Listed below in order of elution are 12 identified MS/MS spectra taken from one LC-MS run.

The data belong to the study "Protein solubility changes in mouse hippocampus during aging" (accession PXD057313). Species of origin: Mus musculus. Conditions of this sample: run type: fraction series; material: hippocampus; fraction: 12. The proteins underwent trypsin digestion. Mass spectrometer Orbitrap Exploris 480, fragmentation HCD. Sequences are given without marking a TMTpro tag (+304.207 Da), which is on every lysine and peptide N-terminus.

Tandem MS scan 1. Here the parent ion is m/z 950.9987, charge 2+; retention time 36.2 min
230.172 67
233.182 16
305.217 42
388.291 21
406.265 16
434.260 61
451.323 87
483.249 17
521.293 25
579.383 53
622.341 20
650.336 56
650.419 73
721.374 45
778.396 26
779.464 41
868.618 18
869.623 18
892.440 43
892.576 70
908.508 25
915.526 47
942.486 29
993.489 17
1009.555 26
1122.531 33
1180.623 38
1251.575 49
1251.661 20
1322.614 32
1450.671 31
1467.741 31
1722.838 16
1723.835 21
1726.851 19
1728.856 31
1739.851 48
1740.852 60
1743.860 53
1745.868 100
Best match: ESEAGNTEEAQK, 99%
Formula: C66[13C]14H131N17[15N]4O31 | Observed mass: 1899.983 Da | Order not shown by the fragments: none
Annotated peaks:
451.32,y1
579.38,y2
650.42,y3
779.46,y4
908.51,y5
1009.56,y6
1180.62,y8
1251.66,y9
1467.74,y11
434.26,b1
521.29,b2
650.34,b3
721.37,b4
778.40,b5
892.44,b6
993.49,b7
1122.53,b8
1251.58,b9
1322.61,b10
1450.67,b11
406.27,a1
622.34,a3
942.49,precursor-NH3 2+
305.22,tag ion

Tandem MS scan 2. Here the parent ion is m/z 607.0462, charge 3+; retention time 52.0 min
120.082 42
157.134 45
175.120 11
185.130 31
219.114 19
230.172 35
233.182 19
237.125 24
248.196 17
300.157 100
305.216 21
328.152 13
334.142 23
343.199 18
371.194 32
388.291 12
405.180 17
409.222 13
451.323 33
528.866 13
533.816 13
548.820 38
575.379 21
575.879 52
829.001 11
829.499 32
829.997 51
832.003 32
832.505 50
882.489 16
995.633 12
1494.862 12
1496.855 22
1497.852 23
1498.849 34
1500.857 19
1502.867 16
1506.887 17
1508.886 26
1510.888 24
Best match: SKLSNTEK, 90%
Formula: C61[13C]21H142N14[15N]6O24 | Observed mass: 1818.117 Da | Order not shown by the fragments: S1-L3, S4-E7
Annotated peaks:
451.32,y1
882.49,y5
305.22,tag ion

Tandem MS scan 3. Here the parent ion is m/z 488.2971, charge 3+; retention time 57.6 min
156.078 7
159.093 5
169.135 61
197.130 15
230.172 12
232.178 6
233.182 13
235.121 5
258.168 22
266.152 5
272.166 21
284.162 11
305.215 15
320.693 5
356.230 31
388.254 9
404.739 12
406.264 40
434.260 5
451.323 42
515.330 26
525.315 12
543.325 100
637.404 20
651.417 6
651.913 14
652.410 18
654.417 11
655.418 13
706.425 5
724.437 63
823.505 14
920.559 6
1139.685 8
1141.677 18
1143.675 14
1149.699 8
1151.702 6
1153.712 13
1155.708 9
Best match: THPVSWK, 99%
Formula: C56[13C]14H109N13[15N]4O16 | Observed mass: 1461.869 Da | Order not shown by the fragments: none
Annotated peaks:
451.32,y1
637.40,y2
724.44,y3
823.51,y4
920.56,y5
406.26,b1
543.33,b2
272.17,b2 2+
320.69,b3 2+
706.43,y3-H2O
525.32,b2-H2O
404.74,b5-H2O 2+
515.33,a2
169.14,internal PV-CO
197.13,internal PV
235.12,internal HP
266.15,internal PVS-H2O
284.16,internal PVS
159.09,Imm-W
305.22,tag ion

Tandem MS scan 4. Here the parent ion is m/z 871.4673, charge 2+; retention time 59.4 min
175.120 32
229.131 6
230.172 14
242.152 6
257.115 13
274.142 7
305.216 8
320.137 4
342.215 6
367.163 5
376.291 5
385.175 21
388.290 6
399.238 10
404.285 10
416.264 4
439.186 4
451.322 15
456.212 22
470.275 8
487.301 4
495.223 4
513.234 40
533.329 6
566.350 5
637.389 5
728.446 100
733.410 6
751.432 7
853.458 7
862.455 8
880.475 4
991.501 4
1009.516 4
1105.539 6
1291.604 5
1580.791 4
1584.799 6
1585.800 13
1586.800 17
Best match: VEAEEENADK, 99%
Formula: C61[13C]14H122N14[15N]4O28 | Observed mass: 1740.920 Da | Order not shown by the fragments: A3-E4
Annotated peaks:
451.32,y1
566.35,y2
637.39,y3
751.43,y4
880.48,y5
1009.52,y6
404.29,b1
533.33,b2
733.41,b4
862.46,b5
991.50,b6
1105.54,b7
1291.60,b9
376.29,a1
305.22,tag ion

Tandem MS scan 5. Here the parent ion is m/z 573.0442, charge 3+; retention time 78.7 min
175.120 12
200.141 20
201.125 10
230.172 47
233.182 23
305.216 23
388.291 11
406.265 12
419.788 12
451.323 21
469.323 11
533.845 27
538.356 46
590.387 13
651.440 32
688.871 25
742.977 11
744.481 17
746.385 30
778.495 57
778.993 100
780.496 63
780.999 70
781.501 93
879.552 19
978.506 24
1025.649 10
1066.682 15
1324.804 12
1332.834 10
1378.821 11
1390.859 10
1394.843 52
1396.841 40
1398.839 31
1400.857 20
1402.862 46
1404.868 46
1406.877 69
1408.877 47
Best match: TKVEISK, 99%
Formula: C59[13C]21H140N12[15N]6O21 | Observed mass: 1716.111 Da | Order not shown by the fragments: none
Annotated peaks:
451.32,y1
538.36,y2
651.44,y3
879.55,y5
406.27,b1
419.79,b2 2+
469.32,b3 2+
1066.68,b4
533.85,b4 2+
590.39,b5 2+
305.22,tag ion

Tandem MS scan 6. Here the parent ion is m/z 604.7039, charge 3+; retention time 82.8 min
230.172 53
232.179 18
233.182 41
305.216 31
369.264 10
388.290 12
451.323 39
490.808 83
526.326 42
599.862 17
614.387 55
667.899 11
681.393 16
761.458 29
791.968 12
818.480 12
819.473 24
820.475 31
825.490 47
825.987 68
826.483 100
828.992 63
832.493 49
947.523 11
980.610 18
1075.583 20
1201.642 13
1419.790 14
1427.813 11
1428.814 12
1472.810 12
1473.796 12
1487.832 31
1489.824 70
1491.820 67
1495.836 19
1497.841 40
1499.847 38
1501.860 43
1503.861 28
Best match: KQDAFYK, 99%
Formula: C66[13C]21H137N13[15N]6O21 | Observed mass: 1811.090 Da | Order not shown by the fragments: none
Annotated peaks:
451.32,y1
614.39,y2
761.46,y3
832.49,y4
947.52,y5
1075.58,y6
369.26,b1 2+
980.61,b3
490.81,b3 2+
526.33,b4 2+
599.86,b5 2+
681.39,b6 2+
305.22,tag ion

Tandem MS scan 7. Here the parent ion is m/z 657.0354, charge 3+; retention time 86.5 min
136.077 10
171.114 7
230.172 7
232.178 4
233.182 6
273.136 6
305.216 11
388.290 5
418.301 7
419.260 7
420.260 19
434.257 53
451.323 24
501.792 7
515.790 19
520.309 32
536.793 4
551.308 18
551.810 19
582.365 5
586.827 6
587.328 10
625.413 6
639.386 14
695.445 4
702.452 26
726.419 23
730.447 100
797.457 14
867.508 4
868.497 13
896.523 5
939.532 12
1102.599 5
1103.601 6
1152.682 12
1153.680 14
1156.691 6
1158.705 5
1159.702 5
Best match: NTPLHYAAASGMK, 99%
Formula: C75[13C]14H143N19[15N]4O24S | Observed mass: 1968.084 Da | Order not shown by the fragments: P3-L4
Annotated peaks:
451.32,y1
582.37,y2
639.39,y3
726.42,y4
797.46,y5
868.50,y6
939.53,y7
1102.60,y8
419.26,b1
520.31,b2
730.45,b4
867.51,b5
434.26,b5 2+
515.79,b6 2+
551.31,b7 2+
586.83,b8 2+
702.45,a4
136.08,Imm-Y
305.22,tag ion
551.81,b7 2+ M+1
1103.60,y8 M+1

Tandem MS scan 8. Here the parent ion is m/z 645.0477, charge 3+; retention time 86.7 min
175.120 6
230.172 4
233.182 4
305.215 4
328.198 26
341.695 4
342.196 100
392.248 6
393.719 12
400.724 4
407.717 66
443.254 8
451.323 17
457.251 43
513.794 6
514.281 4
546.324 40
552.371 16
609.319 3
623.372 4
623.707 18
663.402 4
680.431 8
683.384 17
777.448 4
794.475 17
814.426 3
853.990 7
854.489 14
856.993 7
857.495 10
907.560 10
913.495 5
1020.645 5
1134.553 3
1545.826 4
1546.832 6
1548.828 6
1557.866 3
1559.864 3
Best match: SPGHMVILNQTK, 99%
Formula: C73[13C]14H147N19[15N]4O23S | Observed mass: 1932.121 Da | Order not shown by the fragments: P2-G3
Annotated peaks:
451.32,y1
552.37,y2
680.43,y3
794.48,y4
907.56,y5
1020.65,y6
392.25,b1
546.32,b3
683.38,b4
342.20,b4 2+
814.43,b5
407.72,b5 2+
913.50,b6
457.25,b6 2+
513.79,b7 2+
663.40,y3-NH3
777.45,y4-NH3
305.22,tag ion

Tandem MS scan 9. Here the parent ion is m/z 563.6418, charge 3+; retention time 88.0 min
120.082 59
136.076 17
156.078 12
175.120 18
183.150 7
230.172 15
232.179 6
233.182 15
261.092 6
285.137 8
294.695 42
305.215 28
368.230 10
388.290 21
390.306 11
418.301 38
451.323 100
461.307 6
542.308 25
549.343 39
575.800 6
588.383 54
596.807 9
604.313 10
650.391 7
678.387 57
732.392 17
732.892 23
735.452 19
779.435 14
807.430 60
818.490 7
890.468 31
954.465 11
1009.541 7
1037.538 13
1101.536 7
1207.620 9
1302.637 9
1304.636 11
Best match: IMEEM[+15.9949]FHK, 99%
Formula: C63[13C]14H123N13[15N]4O20S2 | Observed mass: 1687.904 Da | Order not shown by the fragments: none
Annotated peaks:
451.32,y1
588.38,y2
294.70,y2 2+
735.45,y3
368.23,y3 2+
418.30,b1
549.34,b2
678.39,b3
807.43,b4
954.47,b5
1101.54,b6
818.49,y4-CH4SO
1207.62,y7-CH4SO
890.47,b5-CH4SO
1037.54,b6-CH4SO
390.31,a1
650.39,a3
779.44,a4
542.31,precursor-CH4SO 3+
261.09,internal ME
285.14,internal FH
120.08,Imm-F
305.22,tag ion

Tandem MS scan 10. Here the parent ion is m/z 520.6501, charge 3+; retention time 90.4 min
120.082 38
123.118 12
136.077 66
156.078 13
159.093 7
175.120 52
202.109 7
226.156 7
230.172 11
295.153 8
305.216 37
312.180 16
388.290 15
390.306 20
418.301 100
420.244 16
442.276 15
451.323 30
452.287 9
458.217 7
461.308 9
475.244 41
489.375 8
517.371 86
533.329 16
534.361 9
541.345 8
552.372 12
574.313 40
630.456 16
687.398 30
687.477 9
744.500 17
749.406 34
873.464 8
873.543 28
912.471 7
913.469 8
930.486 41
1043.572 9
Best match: LVLGGELVYHR, 99%
Formula: C66[13C]7H119N17[15N]2O18 | Observed mass: 1558.928 Da | Order not shown by the fragments: none
Annotated peaks:
175.12,y1
312.18,y2
475.24,y3
574.31,y4
687.40,y5
873.46,y7
930.49,y8
1043.57,y9
418.30,b1
517.37,b2
630.46,b3
687.48,b4
744.50,b5
873.54,b6
295.15,y2-NH3
458.22,y3-NH3
912.47,y8-H2O
390.31,a1
489.38,a2
136.08,Imm-Y
305.22,tag ion
913.47,y8-H2O M+1

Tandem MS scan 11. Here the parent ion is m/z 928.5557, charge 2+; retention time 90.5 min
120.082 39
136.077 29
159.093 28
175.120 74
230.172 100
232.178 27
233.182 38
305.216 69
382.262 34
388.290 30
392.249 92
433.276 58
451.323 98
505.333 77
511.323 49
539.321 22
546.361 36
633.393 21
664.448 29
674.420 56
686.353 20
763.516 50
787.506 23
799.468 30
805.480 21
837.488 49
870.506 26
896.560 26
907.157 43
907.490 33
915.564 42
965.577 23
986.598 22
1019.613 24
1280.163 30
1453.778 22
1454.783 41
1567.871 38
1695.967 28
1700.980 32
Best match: SIQATLTPSAMK, 90%
Formula: C69[13C]14H144N16[15N]4O24S | Observed mass: 1855.097 Da | Order not shown by the fragments: A4-T5, L6-T7, P8-M11
Annotated peaks:
451.32,y1
837.49,y5
392.25,b1
505.33,b2
633.39,b3
805.48,b5
1019.61,b7
305.22,tag ion

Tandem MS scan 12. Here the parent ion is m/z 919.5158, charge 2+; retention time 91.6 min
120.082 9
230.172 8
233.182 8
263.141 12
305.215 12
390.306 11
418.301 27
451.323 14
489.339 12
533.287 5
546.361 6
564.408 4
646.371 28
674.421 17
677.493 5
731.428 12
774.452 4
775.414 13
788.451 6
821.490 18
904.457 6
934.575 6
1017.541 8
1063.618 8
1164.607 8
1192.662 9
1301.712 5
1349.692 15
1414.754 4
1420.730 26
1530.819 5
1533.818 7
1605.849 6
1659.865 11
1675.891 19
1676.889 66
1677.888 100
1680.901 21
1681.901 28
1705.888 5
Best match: LAGQFLEELRNPF, 99%
Formula: C79[13C]7H133N19[15N]2O23 | Observed mass: 1837.017 Da | Order not shown by the fragments: P12-F13
Annotated peaks:
263.14,y2
533.29,y4
646.37,y5
775.41,y6
904.46,y7
1017.54,y8
1164.61,y9
1349.69,y11
1420.73,y12
418.30,b1
489.34,b2
546.36,b3
674.42,b4
821.49,b5
934.58,b6
1063.62,b7
1192.66,b8
731.43,b10 2+
788.45,b11 2+
390.31,a1
120.08,Imm-F
305.22,tag ion